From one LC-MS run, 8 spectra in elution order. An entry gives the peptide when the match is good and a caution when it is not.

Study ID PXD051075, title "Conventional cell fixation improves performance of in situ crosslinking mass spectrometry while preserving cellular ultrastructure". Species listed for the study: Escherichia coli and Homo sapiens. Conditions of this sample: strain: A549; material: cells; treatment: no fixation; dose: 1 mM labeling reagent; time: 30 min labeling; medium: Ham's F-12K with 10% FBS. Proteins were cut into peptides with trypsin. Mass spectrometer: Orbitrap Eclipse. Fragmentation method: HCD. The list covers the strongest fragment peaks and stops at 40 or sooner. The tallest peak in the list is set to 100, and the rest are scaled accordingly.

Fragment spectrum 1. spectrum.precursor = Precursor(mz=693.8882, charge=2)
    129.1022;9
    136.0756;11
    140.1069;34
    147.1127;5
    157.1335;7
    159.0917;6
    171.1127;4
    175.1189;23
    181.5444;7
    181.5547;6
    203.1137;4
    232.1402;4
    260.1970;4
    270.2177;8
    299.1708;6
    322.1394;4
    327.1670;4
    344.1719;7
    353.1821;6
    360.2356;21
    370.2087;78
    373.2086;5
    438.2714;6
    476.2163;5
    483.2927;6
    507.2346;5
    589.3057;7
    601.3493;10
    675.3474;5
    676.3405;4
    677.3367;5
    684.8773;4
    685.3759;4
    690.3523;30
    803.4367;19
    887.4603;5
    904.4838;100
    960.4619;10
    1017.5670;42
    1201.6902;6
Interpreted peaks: 175.1189: y1 +R; 232.1402: y2 +G; 360.2356: y3 +K; 589.3057: y5 +ND; 690.3523: y6 +T; 803.4367: y7 +I; 904.4838: y8 +T; 1017.5670: y9 +I; 1201.6902: y10 +K(prop); 601.3493: y10 2+; 370.2087: b3 +ANK(prop); 483.2927: b4 +I; 887.4603: y8-NH3; 353.1821: b3-NH3; 684.8773: prec-H2O 2+; 685.3759: prec-NH3 2+; 299.1708: int. NK(prop)
Interpretation: ANK(prop)ITITNDKGR
Confidence: good
Explained intensity: 69%
Bond coverage: 9 of 11
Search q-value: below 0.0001
Measured neutral mass: 1385.762 Da

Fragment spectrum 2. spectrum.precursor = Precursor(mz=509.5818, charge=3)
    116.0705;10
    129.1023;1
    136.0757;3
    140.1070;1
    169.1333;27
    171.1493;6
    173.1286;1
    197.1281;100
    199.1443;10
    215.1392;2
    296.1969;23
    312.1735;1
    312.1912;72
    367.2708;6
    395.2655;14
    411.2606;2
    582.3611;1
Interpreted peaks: -
Interpretation: unknown
Measured neutral mass: 1525.724 Da

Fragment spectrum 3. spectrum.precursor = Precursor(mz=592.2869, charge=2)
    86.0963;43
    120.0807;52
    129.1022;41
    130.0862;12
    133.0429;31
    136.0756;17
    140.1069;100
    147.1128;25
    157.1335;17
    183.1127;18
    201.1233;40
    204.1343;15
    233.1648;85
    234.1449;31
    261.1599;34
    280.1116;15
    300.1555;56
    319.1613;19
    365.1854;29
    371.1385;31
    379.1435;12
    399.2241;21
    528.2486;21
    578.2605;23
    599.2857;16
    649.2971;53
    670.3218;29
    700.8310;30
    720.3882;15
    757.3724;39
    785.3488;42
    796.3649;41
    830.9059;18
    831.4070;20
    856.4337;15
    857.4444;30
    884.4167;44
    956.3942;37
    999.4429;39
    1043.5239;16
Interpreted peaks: 147.1128: y1 +K; 234.1449: y2 +S; 365.1854: y3 +M; 528.2486: y4 +Y; 599.2857: y5 +A; 670.3218: y6 +A; 785.3488: y7 +D; 884.4167: y8 +V; 999.4429: y9 +D; 300.1555: b2 +K(prop)D; 399.2241: b3 +V; 129.1022: y1-H2O; 130.0862: y1-NH3; 157.1335: a1; 136.0756: imm Y
Interpretation: K(prop)DVDAAYMSK
Confidence: good
Explained intensity: 35%
Bond coverage: 9 of 9
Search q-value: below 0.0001
Protein match: Keratin, type II cytoskeletal 7 (KRT7, P08729)
Measured neutral mass: 1182.559 Da

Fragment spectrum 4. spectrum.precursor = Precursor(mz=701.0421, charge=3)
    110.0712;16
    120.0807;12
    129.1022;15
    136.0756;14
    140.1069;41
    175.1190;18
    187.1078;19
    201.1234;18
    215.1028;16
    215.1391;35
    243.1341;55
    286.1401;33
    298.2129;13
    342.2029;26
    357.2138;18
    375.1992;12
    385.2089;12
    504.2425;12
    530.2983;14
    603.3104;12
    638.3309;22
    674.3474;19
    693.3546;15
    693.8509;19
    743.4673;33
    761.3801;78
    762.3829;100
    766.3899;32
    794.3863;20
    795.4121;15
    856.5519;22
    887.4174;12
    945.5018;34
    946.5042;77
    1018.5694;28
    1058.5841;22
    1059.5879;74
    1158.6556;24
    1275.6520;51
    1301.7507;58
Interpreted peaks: 175.1190: y1 +R; 1018.5694: y8; 1275.6520: y10 +PC(cam); 638.3309: y10 2+; 286.1401: b3 +LGD; 385.2089: b4 +V; 693.3546: y11-H2O 2+; 693.8509: y11-NH3 2+; 357.2138: a4; 136.0756: imm Y
Interpretation: LGDVISIQPC(cam)PDVKYGK(prop)R
Confidence: speculative
Close rivals: LGDVISIQPC(cam)PDVK(prop)YGKR - speculative
The site of the modification is ambiguous.
Measured neutral mass: 2100.104 Da

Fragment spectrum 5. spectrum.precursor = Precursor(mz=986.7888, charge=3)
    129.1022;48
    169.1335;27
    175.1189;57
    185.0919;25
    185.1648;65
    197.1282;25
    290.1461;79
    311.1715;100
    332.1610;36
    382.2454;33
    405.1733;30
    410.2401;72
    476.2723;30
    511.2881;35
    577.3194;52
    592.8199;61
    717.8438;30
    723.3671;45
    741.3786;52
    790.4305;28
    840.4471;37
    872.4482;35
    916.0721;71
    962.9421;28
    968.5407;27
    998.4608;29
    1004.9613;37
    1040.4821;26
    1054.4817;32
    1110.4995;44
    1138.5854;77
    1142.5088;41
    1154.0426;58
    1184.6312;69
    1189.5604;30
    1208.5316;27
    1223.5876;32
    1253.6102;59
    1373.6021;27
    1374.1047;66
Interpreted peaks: 175.1189: y1 +R; 1253.6102: y12; 962.9421: y18 2+; 998.4608: y19 2+ +A; 1142.5088: y21 2+ +C(cam)Q; 1373.6021: y25 2+; 916.0721: y25 3+; 185.1648: a2; 332.1610: int. PSF; 1374.1047: y25 2+ isotope
Interpretation: VIPSFMC(cam)QAGDFTNHNGTGGK(cam)SIYGSR
Confidence: speculative
Measured neutral mass: 2957.345 Da

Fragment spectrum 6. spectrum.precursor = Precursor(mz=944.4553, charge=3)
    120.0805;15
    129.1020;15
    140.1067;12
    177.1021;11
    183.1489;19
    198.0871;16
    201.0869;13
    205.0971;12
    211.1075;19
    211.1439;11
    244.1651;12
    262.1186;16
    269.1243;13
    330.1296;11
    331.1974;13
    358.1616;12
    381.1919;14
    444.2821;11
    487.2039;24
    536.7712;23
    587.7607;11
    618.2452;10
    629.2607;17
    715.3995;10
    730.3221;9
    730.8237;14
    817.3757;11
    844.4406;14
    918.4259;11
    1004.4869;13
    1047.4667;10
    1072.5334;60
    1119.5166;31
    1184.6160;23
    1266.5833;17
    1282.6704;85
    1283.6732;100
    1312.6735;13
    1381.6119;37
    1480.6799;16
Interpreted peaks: 244.1651: y2 +PK; 331.1974: y3 +S; 444.2821: y4 +I; 715.3995: y7 +GVD; 844.4406: y8 +E; 1072.5334: y10 +PM; 536.7712: y10 2+; 1282.6704: y12 +PL; 817.3757: b7; 918.4259: b8 +T; 1047.4667: b9 +E; 129.1020: y1-H2O; 730.3221: b14-H2O 2+; 330.1296: int. AEE; 629.2607: int. PMEGVD; 730.8237: b14-H2O 2+ isotope; 1283.6732: y12 isotope
Interpretation: TAEEMK(prop)ATESGAQSAPLPMEGVDISPK isolated at M+1
Confidence: tentative
Measured neutral mass: 2830.344 Da (M+1 peak)

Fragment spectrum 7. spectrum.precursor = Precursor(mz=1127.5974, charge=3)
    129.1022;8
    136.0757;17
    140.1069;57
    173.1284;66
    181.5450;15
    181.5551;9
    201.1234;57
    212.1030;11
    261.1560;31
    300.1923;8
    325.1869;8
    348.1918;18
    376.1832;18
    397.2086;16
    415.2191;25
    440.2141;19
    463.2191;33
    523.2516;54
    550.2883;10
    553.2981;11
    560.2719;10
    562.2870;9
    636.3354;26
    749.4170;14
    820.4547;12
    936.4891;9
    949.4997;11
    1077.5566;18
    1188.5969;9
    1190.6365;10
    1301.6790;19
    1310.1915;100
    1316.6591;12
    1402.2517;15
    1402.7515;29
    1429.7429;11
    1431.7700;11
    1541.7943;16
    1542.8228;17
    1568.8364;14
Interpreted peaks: 261.1560: y2 +NK; 376.1832: y3 +D; 523.2516: y4 +F; 636.3354: y5 +I; 749.4170: y6 +L; 820.4547: y7 +A; 949.4997: y8 +E; 1077.5566: y9 +Q; 1190.6365: y10 +I; 1431.7700: y12 +QL; 1568.8364: y13 +H; 1310.1915: y22 2+; 1402.2517: y23 2+ +K(prop); 201.1234: b2 +SI; 300.1923: b3 +V; 415.2191: b4 +D; 129.1022: y1-H2O; 1301.6790: y22-NH3 2+; 397.2086: b4-H2O; 560.2719: b5-H2O; 173.1284: a2; 212.1030: int. PN; 325.1869: int. PNL; 348.1918: int. YK(prop); 440.2141: int. PNLD; 463.2191: int. DYK(prop); 553.2981: int. PNLDL; 562.2870: int. VDYK(prop); 136.0757: imm Y; 1402.7515: y23 2+ isotope
Interpretation: SIVDYK(prop)PNLDLLEQQHQLIQEALIFDNK
Confidence: good
Explained intensity: 81%
Bond coverage: 16 of 27
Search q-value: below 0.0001
Protein match: Alpha-actinin-4 (ACTN4, O43707)
Measured neutral mass: 3379.770 Da

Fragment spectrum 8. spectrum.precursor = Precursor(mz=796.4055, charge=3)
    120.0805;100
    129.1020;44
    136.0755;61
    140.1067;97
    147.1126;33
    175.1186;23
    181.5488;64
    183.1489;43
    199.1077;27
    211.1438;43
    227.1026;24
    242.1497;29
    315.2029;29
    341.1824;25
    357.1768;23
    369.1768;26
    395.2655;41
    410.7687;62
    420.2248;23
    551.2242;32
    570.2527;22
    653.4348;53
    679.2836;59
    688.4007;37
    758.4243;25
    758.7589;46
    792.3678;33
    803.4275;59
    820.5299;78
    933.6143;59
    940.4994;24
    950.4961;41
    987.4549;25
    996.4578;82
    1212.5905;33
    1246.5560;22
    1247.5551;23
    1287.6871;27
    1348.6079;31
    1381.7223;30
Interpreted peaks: 147.1126: y1 +K; 420.2248: y3 +WS; 1287.6871: y11; 227.1026: b2 +PE; 570.2527: b6; 987.4549: b10; 129.1020: y1-H2O; 199.1077: a2; 120.0805: imm F
Interpretation: PEGSAQFAAQIFGLSNHLVWSK
Confidence: fair
Measured neutral mass: 2386.195 Da